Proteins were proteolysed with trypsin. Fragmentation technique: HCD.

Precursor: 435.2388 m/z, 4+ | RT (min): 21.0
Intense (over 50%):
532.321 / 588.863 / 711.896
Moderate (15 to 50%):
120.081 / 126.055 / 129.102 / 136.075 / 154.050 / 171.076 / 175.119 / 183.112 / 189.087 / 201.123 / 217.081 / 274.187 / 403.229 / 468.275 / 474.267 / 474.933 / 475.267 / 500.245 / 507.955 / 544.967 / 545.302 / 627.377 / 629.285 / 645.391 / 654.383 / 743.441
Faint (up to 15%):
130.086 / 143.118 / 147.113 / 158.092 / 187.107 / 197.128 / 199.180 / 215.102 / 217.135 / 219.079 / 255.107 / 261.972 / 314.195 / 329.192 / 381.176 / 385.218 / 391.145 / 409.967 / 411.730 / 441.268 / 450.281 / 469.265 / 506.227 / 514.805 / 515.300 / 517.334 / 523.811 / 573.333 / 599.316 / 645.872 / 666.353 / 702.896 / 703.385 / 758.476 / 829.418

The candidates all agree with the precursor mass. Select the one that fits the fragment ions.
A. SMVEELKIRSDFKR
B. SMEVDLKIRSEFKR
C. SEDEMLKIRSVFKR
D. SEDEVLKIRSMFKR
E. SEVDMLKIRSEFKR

The answer is SEVDMLKIRSEFKR, option E. In terms of matched b and y ions, the counts are 4 for A, 8 for B, 5 for C, 5 for D and 12 for E.

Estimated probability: 99%
Matched peaks: imm F at 120.081, y1-NH3 at 158.092, y1 at 175.119, int VD-CO at 187.107, a2 at 189.087, int VD at 215.102, b2 at 217.081, y6++ at 411.730, y3 at 450.281, y7++ at 468.275, y11+++ at 474.933, y11+++ iso1 at 475.267, y12+++ at 507.955, y8-NH3++ at 523.811, y8++ at 532.321, y9++ at 588.863, y10-NH3++ at 645.872, y10++ at 654.383, y5 at 666.353, y11-H2O++ at 702.896, y11-NH3++ at 703.385, y11++ at 711.896